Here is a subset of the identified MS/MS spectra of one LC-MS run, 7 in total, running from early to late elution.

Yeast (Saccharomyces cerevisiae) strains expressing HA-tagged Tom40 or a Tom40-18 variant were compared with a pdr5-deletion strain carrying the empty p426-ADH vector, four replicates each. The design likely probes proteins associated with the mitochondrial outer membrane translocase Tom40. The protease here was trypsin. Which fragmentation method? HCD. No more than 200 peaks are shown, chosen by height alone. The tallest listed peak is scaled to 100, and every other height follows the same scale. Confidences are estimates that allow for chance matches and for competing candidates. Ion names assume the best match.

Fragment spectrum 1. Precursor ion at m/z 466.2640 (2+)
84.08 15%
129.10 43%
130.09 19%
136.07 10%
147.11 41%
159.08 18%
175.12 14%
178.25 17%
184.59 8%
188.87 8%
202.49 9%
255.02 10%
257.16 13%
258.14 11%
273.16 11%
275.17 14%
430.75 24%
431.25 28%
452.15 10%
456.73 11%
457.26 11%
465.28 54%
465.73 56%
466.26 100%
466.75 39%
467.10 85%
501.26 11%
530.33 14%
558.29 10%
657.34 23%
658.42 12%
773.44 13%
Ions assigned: 147.11 = y1 +K | 275.17 = y2 +Q | 431.25 = y4 +GV | 530.33 = y5 +V | 658.42 = y6 +K | 773.44 = y7 +D | 430.75 = y8^2 +S | 159.08 = b2 +AS | 501.26 = b5 +DKV | 558.29 = b6 +G | 657.34 = b7 +V | 129.10 = y1-18 | 130.09 = y1-17 | 258.14 = y2-17 | 257.16 = y5-17^2 | 457.26 = precursor-18^2 | 466.26 = precursor^2 | 84.08 = imm K-17
Plausible peptides:
* ASDKVGVQK	99%

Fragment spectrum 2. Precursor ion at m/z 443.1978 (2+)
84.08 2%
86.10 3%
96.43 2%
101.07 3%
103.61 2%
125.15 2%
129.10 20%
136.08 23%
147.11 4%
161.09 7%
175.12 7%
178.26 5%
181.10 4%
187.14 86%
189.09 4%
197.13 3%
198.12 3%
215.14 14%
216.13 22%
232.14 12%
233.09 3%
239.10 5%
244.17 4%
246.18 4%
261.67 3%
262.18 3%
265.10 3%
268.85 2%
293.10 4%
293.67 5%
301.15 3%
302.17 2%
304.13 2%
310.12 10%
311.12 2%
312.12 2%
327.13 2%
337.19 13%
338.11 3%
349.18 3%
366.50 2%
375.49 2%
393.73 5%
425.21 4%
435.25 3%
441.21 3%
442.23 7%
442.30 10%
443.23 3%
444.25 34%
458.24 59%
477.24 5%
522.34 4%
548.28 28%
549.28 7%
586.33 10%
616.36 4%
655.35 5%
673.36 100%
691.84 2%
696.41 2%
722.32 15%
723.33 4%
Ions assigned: 175.12 = y1 +R | 349.18 = y3 +SS | 477.24 = y4 +Q | 548.28 = y5 +A | 722.32 = y6 +C[+71.0371] | 338.11 = b2 +YC[+71.0371] | 310.12 = a2 | 101.07 = imm Q | 136.08 = imm Y | 311.12 = a2 M+1 | 549.28 = y5 M+1 | 723.33 = y6 M+1
Plausible peptides:
* YC[+71.0371]AQSSR	90%

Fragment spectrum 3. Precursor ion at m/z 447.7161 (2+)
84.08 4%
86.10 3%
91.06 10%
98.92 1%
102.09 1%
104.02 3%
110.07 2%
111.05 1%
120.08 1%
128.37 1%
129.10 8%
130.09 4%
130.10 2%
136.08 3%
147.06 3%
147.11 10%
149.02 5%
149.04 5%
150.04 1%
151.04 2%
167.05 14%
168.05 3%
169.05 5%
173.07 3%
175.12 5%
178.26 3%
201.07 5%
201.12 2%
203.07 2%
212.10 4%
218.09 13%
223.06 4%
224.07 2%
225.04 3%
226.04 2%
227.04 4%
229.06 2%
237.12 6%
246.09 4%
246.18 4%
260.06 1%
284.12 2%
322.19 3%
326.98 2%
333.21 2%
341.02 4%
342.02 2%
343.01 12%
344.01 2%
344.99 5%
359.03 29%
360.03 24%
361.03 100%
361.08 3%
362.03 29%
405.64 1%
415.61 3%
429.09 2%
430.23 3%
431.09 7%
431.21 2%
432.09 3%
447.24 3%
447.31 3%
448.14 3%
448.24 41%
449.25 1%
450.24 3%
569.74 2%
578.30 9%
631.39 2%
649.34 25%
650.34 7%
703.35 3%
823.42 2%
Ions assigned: 175.12 = y1 +R | 322.19 = y2 +F | 450.24 = y3 +Q | 578.30 = y4 +Q | 649.34 = y5 +A | 246.09 = b2 +AC[+71.0371] | 218.09 = a2 | 120.08 = imm F | 650.34 = y5 M+1
Plausible peptides:
* AC[+71.0371]AQQFR	90%

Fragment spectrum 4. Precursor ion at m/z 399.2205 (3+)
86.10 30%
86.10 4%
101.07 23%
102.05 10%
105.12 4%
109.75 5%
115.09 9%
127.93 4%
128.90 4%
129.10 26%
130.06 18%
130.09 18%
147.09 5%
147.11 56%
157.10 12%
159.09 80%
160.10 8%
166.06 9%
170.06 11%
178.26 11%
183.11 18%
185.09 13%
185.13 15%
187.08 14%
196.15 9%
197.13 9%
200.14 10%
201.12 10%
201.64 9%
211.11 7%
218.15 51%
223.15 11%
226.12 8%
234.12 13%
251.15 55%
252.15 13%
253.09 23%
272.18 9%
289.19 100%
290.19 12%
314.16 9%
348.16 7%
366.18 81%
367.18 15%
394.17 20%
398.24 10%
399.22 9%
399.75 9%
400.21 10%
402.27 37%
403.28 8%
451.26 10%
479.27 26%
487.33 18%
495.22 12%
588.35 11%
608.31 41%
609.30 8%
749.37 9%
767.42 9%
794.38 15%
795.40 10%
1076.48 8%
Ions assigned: 147.11 = y1 +K | 218.15 = y2 +A | 289.19 = y3 +A | 402.27 = y4 +I | 201.64 = y4^2 | 588.35 = y5 +W | 251.15 = b2 +LH | 366.18 = b3 +D | 479.27 = b4 +L | 608.31 = b5 +E | 794.38 = b6 +W | 129.10 = y1-18 | 130.09 = y1-17 | 200.14 = y2-18 | 201.12 = y2-17 | 348.16 = b3-18 | 223.15 = a2 | 185.13 = internal IA | 253.09 = internal HD | 495.22 = internal HDLE | 86.10 = imm L/I | 102.05 = imm E | 159.09 = imm W | 160.10 = imm W M+1 | 290.19 = y3 M+1 | 367.18 = b3 M+1 | 403.28 = y4 M+1
Plausible peptides:
* LHDLEWIAAK	99%

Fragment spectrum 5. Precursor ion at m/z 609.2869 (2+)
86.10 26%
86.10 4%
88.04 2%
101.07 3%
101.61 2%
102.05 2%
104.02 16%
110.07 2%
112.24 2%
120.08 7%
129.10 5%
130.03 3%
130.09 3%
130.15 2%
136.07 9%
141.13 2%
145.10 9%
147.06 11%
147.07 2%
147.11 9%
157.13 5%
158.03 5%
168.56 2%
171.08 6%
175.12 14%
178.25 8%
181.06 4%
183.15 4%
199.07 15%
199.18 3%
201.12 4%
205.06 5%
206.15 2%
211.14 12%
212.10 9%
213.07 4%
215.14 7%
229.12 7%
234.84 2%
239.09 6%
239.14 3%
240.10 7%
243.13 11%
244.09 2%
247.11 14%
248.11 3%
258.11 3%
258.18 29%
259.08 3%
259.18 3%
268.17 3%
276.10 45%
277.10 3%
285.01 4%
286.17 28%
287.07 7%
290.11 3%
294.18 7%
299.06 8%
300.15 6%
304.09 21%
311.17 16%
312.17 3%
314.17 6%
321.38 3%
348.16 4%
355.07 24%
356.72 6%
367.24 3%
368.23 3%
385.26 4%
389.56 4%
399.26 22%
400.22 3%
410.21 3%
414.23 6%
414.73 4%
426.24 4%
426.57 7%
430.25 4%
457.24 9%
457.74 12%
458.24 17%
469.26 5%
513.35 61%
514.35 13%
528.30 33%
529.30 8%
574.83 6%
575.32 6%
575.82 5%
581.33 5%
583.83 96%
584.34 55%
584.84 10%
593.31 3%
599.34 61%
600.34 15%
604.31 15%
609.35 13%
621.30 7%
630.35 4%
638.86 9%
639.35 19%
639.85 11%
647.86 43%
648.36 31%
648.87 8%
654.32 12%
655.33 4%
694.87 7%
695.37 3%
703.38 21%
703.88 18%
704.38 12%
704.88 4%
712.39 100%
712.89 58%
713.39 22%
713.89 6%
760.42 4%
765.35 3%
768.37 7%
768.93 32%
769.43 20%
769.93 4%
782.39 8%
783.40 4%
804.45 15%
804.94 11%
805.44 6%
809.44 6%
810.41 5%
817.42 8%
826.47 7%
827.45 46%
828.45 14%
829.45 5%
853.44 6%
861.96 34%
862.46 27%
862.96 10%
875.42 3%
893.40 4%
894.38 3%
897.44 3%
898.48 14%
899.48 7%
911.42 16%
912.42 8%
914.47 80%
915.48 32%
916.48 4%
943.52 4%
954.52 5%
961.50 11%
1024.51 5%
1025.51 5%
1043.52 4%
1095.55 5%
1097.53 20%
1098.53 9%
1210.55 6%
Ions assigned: 147.11 = y1 +K | 294.18 = y2 +F | 457.24 = y3 +Y | 604.31 = y4 +F | 703.38 = y5 +V | 817.42 = y6 +N | 914.47 = y7 +P | 457.74 = y7^2 | 1043.52 = y8 +E | 304.09 = b2 +C[+71.0371]E | 129.10 = y1-18 | 130.09 = y1-17 | 897.44 = y7-17 | 147.06 = a1 | 276.10 = a2 | 102.05 = imm E | 120.08 = imm F | 136.07 = imm Y | 277.10 = a2 M+1 | 915.48 = y7 M+1 | 916.48 = y7 M+2
Plausible peptides:
* C[+71.0371]EPNVFYFK	90%

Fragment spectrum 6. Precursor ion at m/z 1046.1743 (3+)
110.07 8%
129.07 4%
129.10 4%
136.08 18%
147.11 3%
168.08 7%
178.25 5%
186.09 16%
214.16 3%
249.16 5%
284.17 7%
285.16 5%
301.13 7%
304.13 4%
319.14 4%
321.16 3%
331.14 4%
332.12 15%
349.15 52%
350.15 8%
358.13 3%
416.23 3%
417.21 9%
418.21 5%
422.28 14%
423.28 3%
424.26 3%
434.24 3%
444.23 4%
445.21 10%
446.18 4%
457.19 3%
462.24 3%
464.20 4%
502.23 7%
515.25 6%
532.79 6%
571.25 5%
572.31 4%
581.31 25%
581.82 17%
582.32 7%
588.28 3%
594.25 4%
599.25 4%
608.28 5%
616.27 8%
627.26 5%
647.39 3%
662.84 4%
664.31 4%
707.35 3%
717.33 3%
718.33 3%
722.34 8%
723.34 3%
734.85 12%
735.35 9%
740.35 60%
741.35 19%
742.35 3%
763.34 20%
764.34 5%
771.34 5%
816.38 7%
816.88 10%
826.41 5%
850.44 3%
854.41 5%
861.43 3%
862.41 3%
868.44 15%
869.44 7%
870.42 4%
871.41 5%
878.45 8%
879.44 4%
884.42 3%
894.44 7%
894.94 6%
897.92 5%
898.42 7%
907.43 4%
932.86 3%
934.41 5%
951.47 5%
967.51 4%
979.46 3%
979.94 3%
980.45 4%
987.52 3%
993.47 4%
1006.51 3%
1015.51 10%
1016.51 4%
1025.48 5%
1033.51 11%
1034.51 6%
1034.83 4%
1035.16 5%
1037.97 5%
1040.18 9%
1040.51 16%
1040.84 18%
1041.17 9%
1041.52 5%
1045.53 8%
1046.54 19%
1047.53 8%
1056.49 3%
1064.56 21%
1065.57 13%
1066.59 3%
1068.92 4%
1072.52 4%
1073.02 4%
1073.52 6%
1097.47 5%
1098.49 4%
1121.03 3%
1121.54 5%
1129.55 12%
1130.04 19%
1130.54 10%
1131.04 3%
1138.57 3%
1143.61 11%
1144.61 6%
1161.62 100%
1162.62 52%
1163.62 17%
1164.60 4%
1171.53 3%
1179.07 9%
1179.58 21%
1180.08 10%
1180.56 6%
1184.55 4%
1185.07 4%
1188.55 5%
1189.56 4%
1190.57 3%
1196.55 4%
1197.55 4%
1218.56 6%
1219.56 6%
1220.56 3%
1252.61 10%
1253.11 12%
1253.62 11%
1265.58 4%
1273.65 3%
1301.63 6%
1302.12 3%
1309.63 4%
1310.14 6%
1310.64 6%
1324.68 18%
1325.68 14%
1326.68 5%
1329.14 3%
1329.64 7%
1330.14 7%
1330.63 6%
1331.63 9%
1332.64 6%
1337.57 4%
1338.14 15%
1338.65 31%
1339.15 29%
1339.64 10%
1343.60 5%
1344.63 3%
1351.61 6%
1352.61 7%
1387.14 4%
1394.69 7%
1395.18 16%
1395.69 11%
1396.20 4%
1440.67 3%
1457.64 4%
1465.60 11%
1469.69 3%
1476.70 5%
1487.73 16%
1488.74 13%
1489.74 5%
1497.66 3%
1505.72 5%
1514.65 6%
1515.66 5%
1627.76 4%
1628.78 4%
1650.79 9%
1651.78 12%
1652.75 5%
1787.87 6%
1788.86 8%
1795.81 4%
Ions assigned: 147.11 = y1 +K | 284.17 = y2 +H | 515.25 = y4 +GC[+71.0371] | 740.35 = y6 +PQ | 868.44 = y7 +K | 967.51 = y8 +V | 1064.56 = y9 +P | 532.79 = y9^2 | 1161.62 = y10 +P | 581.31 = y10^2 | 1324.68 = y11 +Y | 662.84 = y11^2 | 1487.73 = y12 +Y | 1650.79 = y13 +Y | 1787.87 = y14 +H | 894.44 = y14^2 | 1015.51 = y16^2 +EI | 1072.52 = y17^2 +N | 1129.55 = y18^2 +N | 1179.07 = y19^2 +V | 1252.61 = y20^2 +F | 1309.63 = y21^2 +N | 1338.14 = y22^2 +G | 1394.69 = y23^2 +L | 186.09 = b2 +QG | 349.15 = b3 +Y | 462.24 = b4 +L | 993.47 = b9 | 129.10 = y1-18 | 1121.03 = y18-17^2 | 1329.14 = y22-18^2 | 1329.64 = y22-17^2 | 168.08 = b2-18 | 331.14 = b3-18 | 332.12 = b3-17 | 444.23 = b4-18 | 445.21 = b4-17 | 502.23 = b5-17 | 616.27 = b6-17 | 763.34 = b7-17 | 861.43 = b8-18 | 862.41 = b8-17 | 1218.56 = b11-18 | 1331.63 = b12-18 | 1469.69 = b13-17 | 734.85 = b13-18^2 | 816.38 = b14-18^2 | 816.88 = b14-17^2 | 1795.81 = b15-17 | 897.92 = b15-18^2 | 898.42 = b15-17^2 | 979.46 = b16-18^2 | 979.94 = b16-17^2 | 321.16 = a3 | 434.24 = a4 | 1040.18 = precursor-18^3 | 285.16 = internal LGN | 301.13 = internal HY | 319.14 = internal GNF | 358.13 = internal NNE | 422.28 = internal PPVK | 464.20 = internal HYY | 647.39 = internal PPVKPQ | 110.07 = imm H | 136.08 = imm Y | 350.15 = b3 M+1 | 423.28 = internal PPVK M+1 | 581.82 = y10^2 M+1 | 582.32 = y10^2 M+2 | 735.35 = b13-18^2 M+1 | 741.35 = y6 M+1 | 742.35 = y6 M+2 | 764.34 = b7-17 M+1 | 869.44 = y7 M+1 | 894.94 = y14^2 M+1 | 980.45 = b16-17^2 M+1 | 1040.51 = precursor-18^3 M+1 | 1040.84 = precursor-18^3 M+2 | 1041.17 = precursor-18^3 M+3 | 1065.57 = y9 M+1 | 1073.02 = y17^2 M+1 | 1073.52 = y17^2 M+2 | 1121.54 = y18-17^2 M+1 | 1130.04 = y18^2 M+1 | 1130.54 = y18^2 M+2 | 1131.04 = y18^2 M+3 | 1162.62 = y10 M+1 | 1163.62 = y10 M+2 | 1179.58 = y19^2 M+1 | 1180.08 = y19^2 M+2 | 1219.56 = b11-18 M+1 | 1220.56 = b11-18 M+2 | 1253.11 = y20^2 M+1 | 1253.62 = y20^2 M+2 | 1310.14 = y21^2 M+1 | 1310.64 = y21^2 M+2 | 1325.68 = y11 M+1 | 1326.68 = y11 M+2 | 1330.14 = y22-17^2 M+1 | 1332.64 = b12-18 M+1 | 1338.65 = y22^2 M+1 | 1339.15 = y22^2 M+2 | 1339.64 = y22^2 M+3 | 1395.18 = y23^2 M+1 | 1395.69 = y23^2 M+2 | 1488.74 = y12 M+1 | 1489.74 = y12 M+2 | 1788.86 = y14 M+1
Plausible peptides:
* QGYLGNFVNNEIHYYYPPVKPQGC[+71.0371]HK	90%

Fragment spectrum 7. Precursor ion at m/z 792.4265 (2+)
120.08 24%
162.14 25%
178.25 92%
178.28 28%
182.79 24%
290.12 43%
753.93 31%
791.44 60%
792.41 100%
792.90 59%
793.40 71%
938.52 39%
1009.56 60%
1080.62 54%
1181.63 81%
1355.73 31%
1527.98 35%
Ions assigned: 938.52 = y8 | 1009.56 = y9 +A | 1080.62 = y10 +A | 1181.63 = y11 +T | 290.12 = b3 +TGM
Plausible peptides:
* TGMLTAAAIEVLHEK	90%